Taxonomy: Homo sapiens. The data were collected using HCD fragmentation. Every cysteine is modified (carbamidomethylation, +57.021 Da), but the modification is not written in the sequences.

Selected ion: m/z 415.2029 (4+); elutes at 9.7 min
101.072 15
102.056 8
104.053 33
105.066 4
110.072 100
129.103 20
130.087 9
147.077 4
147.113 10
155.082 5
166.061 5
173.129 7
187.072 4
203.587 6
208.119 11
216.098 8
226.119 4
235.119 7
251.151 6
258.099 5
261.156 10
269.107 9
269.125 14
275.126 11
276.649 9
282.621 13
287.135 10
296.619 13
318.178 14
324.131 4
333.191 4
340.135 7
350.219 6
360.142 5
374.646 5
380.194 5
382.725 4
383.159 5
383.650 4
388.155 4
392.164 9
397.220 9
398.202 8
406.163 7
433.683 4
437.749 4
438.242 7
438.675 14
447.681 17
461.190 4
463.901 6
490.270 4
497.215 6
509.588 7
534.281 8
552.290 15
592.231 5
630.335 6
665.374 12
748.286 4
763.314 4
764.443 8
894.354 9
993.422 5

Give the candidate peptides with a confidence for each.
1) MHHGESSQVLHPGNK - firm

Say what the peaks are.
imm(Q) = 101.07, imm(E) = 102.06, imm(M) = 104.05, imm(H) = 110.07, y1-H2O = 129.10, y1-NH3 = 130.09, y1 = 147.11, internal-PG = 155.08, internal-GE = 187.07, b3++ = 203.59, y4++ = 208.12, internal-SQ = 216.10, internal-HP = 235.12, internal-LH = 251.15, y2 = 261.16, b2 = 269.11, internal-PGN = 269.13, internal-HH = 275.13, y5++ = 276.65, b5++ = 296.62, y3 = 318.18, internal-HGE = 324.13, y6++ = 333.19, b6++ = 340.14, internal-VLH = 350.22, b7-H2O++ = 374.65, y7++ = 382.73, b7++ = 383.65, b3-H2O = 388.16, y4-H2O = 397.22, y4-NH3 = 398.20, b3 = 406.16, y8-NH3++ = 438.24, b8-H2O++ = 438.68, b8++ = 447.68, internal-HHGE = 461.19, y13+++ = 463.90, y9++ = 490.27, b9++ = 497.22, y14+++ = 509.59, y5 = 552.29, b5 = 592.23, y6 = 665.37, b7-H2O = 748.29, y7 = 764.44, b8 = 894.35, b9 = 993.42